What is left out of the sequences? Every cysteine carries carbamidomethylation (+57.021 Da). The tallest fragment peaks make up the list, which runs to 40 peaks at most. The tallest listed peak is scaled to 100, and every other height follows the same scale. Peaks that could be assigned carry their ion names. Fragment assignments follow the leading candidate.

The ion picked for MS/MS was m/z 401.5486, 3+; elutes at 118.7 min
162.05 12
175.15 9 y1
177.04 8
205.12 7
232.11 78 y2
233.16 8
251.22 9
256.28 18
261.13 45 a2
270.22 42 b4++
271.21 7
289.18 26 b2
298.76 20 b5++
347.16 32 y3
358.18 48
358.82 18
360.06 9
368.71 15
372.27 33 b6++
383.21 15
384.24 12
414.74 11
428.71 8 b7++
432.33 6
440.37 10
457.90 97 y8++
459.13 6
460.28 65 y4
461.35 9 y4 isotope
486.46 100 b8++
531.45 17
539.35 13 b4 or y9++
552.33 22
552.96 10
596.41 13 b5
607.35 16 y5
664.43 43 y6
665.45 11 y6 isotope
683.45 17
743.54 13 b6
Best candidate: [+26.0157]-VYIHGFLDGR [likely, 75%] / none of these [long shot, 25%]

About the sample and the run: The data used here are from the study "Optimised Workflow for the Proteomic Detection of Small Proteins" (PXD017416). Source species: Bacillus subtilis subsp. subtilis str. 168. Recorded for this sample: strain: 168 trp+; material: cells; extract: trypsin digest; method: LTQ Orbitrap Elite, CID. Enzyme: trypsin. Fragmentation used: CID. Expect fragment mass errors of up to 0.5 m/z.